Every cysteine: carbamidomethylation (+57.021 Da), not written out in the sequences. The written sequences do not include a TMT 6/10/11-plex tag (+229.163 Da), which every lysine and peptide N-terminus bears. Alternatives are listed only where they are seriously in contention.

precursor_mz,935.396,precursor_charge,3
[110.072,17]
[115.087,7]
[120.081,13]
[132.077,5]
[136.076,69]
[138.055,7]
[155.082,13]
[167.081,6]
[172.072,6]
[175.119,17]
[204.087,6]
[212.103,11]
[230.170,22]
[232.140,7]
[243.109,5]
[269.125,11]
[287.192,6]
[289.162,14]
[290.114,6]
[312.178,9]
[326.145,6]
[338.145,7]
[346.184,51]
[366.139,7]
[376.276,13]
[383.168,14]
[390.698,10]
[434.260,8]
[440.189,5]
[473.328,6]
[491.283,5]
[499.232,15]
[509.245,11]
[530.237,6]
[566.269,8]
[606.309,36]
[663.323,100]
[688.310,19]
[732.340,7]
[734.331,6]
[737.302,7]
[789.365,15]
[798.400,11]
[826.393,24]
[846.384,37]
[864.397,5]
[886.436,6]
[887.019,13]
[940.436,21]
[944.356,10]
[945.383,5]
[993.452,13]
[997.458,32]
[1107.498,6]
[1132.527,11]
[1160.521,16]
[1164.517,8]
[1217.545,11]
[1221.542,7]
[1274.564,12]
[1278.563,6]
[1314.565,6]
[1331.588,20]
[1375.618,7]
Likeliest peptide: GFGDGYNGYGGGPGGGNFGGS[Phospho]PGYGGGR, probability 99%
Molecular formula: C116[13C]4H164N34[15N]O42P
Monoisotopic mass: 2803.1615 Da
Matched intensity: 70%
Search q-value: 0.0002
Protein match: Heterogeneous nuclear ribonucleoproteins A2/B1 (Hnrnpa2b1, O88569)
Position in protein: 239-266
Taxon: Mus musculus
Explained peaks:
- y1, 175.119
- y2, 232.140
- y3, 289.162
- y4, 346.184
- y5, 509.245
- y6, 566.269
- y10, 944.356
- y16^2+, 737.302
- b1, 287.192
- b2, 434.260
- b3, 491.283
- b4, 606.309
- b6, 826.393
- b7, 940.436
- b8, 997.458
- b9, 1160.521
- b10, 1217.545
- b11, 1274.564
- b12, 1331.588
- y8-H3PO4, 732.340
- y9-H3PO4, 789.365
- y10-H3PO4, 846.384
- y11-H3PO4, 993.452
- y12-H3PO4, 1107.498
- y13-H3PO4, 1164.517
- y14-H3PO4, 1221.542
- y15-H3PO4, 1278.563
- y16-H3PO4, 1375.618
- y16-H3PO4^2+, 688.310
- b12-NH3, 1314.565
- a6, 798.400
- a9, 1132.527
- int. GP, 155.082
- int. NG, 172.072
- int. GGP, 212.103
- int. GGGP, 269.125
- int. PGGGN, 383.168
- int. PGGGNF, 530.237
- imm. F, 120.081
- imm. Y, 136.076
- tag ion, 230.170

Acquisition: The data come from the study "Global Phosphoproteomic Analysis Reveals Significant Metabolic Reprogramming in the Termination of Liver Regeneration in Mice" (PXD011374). organism=Mus musculus. Digest: trypsin. Instrument: Q Exactive Plus, HCD.